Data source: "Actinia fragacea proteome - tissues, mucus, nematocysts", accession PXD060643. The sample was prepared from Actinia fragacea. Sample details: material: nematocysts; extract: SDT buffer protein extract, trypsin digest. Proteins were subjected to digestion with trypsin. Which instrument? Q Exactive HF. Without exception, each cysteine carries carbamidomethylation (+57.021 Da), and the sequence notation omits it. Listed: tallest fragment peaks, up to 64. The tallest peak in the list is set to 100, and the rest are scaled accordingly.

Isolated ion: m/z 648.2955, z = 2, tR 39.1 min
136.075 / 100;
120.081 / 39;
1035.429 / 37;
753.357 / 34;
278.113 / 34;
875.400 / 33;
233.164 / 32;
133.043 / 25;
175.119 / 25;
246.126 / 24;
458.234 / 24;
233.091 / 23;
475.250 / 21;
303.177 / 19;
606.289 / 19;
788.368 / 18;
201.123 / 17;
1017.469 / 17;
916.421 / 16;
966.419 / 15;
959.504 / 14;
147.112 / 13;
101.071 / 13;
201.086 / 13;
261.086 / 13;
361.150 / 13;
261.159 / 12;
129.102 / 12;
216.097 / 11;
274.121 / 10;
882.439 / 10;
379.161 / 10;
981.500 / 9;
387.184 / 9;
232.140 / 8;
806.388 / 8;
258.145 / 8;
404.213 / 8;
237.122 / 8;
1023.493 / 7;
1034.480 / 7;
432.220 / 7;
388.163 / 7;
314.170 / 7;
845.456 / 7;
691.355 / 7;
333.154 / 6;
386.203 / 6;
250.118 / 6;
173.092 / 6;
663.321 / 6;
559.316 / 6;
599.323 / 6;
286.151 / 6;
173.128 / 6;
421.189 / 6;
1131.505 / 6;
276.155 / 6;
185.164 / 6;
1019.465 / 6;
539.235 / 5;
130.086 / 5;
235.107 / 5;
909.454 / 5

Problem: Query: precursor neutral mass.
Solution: M = (m/z − 1.00728) × 2 = 1294.576 Da.

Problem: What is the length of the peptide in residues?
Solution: The peptide has 11 residues.

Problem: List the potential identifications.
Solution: FLCSGCLPEGR
Confidence: near certain

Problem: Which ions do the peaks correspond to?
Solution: Imm-F (120.081) | y_9 (1035.429) | y_8 (875.400) | a_2 (233.164) | Imm-C(cam) (133.043) | y_1 (175.119) | y_4 (458.234) | y_7 (788.368) | internal LCS (361.150) | b_2 (261.159) | y_2 (232.140) | b_3 (421.189)

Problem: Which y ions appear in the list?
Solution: y1, y2, y4, y7, y8 and y9.

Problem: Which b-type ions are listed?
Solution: b2 and b3.

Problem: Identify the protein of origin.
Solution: Uncharacterized protein LOC116308656 (LOC116308656, A0A6P8JF41, Actinia tenebrosa), residues 29 to 39.

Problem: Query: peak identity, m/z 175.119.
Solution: m/z 175.119 is due to y_1, that is, the last residue (R), charge 1+.